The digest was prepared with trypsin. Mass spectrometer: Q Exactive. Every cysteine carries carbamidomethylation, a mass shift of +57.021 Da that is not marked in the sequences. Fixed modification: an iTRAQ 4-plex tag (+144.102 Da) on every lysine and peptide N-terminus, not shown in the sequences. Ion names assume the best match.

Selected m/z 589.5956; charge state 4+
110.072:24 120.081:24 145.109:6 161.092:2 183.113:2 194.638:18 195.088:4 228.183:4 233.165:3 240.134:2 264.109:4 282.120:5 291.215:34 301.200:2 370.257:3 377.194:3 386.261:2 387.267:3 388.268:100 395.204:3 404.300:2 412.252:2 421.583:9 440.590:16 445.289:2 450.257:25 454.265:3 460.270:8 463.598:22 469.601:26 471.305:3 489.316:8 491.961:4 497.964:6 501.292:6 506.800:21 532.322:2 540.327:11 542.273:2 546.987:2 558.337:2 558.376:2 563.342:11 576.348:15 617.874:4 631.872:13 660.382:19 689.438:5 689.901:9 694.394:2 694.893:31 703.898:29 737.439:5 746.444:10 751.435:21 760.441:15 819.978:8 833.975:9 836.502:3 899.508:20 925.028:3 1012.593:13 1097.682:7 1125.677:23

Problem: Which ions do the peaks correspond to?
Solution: {"H immonium": 110.072, "F immonium": 120.081, "whole tag": 145.109, "y2(2+)": 194.638, "internal HG": 195.088, "internal HGS-H2O": 264.109, "internal HGS": 282.120, "y1": 291.215, "y2-H2O": 370.257, "y2": 388.268, "internal LHGS": 395.204, "b10(3+)": 421.583, "b11(3+)": 440.590, "b7(2+)": 450.257, "b12(3+)": 469.601, "y3-H2O": 471.305, "y3": 489.316, "b8(2+)": 506.800, "y4-H2O": 558.337, "b9(2+)": 563.342, "y4": 576.348, "b10(2+)": 631.872, "b11(2+)": 660.382, "y5": 689.438, "b12-H2O(2+)": 694.893, "b12(2+)": 703.898, "b13-H2O(2+)": 751.435, "b13(2+)": 760.441, "b14(2+)": 833.975, "y6": 836.502, "b7": 899.508, "b16-H2O(2+)": 925.028, "b8": 1012.593, "a9": 1097.682, "b9": 1125.677}

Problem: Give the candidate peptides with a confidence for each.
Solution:
* LRGEALDLLHGSLFLSTPK: very high, 99%

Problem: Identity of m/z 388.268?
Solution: At m/z 388.268 the ion is y2, which denotes the last 2 residues (PK), charge 1+.

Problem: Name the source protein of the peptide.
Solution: L-lactate dehydrogenase C chain (Ldhc, P00342), residues 58 to 76.